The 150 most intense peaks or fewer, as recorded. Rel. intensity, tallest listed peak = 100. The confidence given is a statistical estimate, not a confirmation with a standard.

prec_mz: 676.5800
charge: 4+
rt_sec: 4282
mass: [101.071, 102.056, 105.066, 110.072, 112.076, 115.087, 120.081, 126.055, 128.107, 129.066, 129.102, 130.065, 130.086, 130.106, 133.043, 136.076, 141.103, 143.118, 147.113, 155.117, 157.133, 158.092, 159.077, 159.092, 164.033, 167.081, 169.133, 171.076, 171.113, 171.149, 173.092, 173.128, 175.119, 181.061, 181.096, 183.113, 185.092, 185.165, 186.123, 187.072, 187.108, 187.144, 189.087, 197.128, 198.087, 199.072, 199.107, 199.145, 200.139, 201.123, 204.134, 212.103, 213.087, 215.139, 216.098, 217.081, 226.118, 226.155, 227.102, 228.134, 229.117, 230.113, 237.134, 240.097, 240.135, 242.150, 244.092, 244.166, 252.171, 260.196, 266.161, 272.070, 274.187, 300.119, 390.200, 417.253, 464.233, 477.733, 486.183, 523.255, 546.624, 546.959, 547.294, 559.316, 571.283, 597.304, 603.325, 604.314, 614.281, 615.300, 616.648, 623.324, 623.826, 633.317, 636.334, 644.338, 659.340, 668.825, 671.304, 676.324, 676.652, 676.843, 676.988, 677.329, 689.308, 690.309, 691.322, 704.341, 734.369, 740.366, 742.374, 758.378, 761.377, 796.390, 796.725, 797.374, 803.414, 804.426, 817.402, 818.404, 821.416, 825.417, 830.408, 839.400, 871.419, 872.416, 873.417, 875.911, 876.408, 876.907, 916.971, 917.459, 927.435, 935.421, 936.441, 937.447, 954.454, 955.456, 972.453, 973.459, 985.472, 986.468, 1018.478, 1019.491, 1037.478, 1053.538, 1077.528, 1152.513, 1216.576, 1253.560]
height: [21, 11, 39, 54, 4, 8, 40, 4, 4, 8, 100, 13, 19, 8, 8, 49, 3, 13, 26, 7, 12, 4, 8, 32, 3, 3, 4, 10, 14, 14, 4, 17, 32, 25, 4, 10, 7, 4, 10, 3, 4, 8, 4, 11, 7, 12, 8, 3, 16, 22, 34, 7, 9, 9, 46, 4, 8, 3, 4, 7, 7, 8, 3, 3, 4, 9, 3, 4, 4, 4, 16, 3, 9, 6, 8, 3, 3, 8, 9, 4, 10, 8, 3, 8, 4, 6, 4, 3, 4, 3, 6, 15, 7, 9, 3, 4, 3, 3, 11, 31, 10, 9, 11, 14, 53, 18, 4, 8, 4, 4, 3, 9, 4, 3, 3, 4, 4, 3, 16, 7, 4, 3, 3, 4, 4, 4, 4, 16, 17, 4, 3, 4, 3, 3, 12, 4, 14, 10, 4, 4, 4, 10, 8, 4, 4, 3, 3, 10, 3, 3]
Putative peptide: SQTSQNSHFAVLWYVHKPSDADGK as its M+1 isotope
ID confidence: probable, 90%
Other possibilities: n/a
Chemical formula: C120H176N34O38 | Calculated monoisotopic mass: 2701.2885 Da | From protein: Immunoglobulin superfamily member 3 (IGSF3, O75054) | Organism: Homo sapiens | Neutral mass: 2702.291 Da (M+1 peak) | Order taken from the database: S1-Q2, T3-H8, F9-V11, L12-W13, S19-D20, A21-D22
Identified fragments: immonium Q = 101.071 | immonium H = 110.072 | immonium F = 120.081 | y1-18 = 129.102 | y1-17 = 130.086 | y1-18 M+1 = 130.106 | immonium Y = 136.076 | y1 = 147.113 | immonium W = 159.092 | y2-18 = 186.123 | y2-17 = 187.108 | b2-18 = 198.087 | b2-17 = 199.072 | y2 = 204.134 | b2 = 216.098 | int ADG = 244.092 | b3-17 = 300.119 | y4 = 390.200 | y9(2+) = 477.733 | int PSDAD = 486.183 | y7-18 = 671.304 | precursor(4+) = 676.324 | y7 = 689.308 | y7 M+1 = 690.309 | b18(3+) = 704.341 | y13(2+) = 758.378 | y8 = 817.402 | y8 M+1 = 818.404 | y16(2+) = 916.971 | y9-18 = 936.441 | y9-18 M+1 = 937.447 | y9 = 954.454 | y9 M+1 = 955.456 | y10 = 1053.538 | y19-17(2+) = 1077.528 | y11 = 1216.576

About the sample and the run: This one is from Homo sapiens. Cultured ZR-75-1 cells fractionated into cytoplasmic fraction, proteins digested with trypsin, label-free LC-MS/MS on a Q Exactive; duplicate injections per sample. The sample: strain: ZR-75-1; material: cultured breast cancer cells; health: breast carcinoma cell line; method: label-free LC-MS/MS, Q Exactive. Cleaved with trypsin. Ions fragmented via HCD.